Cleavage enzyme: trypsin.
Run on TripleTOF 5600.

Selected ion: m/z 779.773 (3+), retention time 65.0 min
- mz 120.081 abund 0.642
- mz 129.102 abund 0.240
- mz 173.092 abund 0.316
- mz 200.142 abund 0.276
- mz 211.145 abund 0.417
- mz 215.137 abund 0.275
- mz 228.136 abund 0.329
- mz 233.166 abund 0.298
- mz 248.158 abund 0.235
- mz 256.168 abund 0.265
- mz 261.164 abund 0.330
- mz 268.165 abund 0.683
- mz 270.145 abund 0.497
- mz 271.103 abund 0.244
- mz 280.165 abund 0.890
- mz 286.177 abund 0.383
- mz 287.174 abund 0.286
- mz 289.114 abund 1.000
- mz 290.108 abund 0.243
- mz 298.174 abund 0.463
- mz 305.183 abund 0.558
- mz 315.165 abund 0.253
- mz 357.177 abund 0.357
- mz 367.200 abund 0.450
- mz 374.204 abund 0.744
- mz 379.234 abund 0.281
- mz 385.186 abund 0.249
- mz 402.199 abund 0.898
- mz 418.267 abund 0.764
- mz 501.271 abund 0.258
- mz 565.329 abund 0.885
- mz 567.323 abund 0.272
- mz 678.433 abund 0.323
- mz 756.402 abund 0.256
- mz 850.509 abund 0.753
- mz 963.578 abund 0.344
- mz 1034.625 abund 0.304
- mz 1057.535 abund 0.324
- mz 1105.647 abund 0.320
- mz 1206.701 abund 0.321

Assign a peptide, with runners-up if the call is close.
1. SSNIVFSPLSVTAALATLFLGTK: 0.99

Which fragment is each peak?
b3 289.114 | b4 402.199 | internal SPL-H2O 280.165 | y5 565.329 | y4 418.267 | y8 850.509 | a4 374.204 | internal LAT-H2O 268.165 | immonium F 120.081 | y3 305.183 | internal SPL 298.174 | internal PL 211.145 | internal LAT 286.177 | y9 963.578 | internal NI 228.136 | y12 1206.701 | y11 1105.647 | internal TA 173.092 | y10 1034.625 | y3-H2O 287.174 | internal TL 215.137 | internal AAL 256.168 | b5 501.271 | internal SNI 315.165 | b3-H2O 271.103 | y1-H2O 129.102 | y2 248.158

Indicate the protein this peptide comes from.
Serpin domain-containing protein (G1U822), residues 69 to 91 (other genes whose proteins hold it: 2).

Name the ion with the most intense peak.
m/z 289.114, ion b3, the first 3 residues (SSN), charge 1+.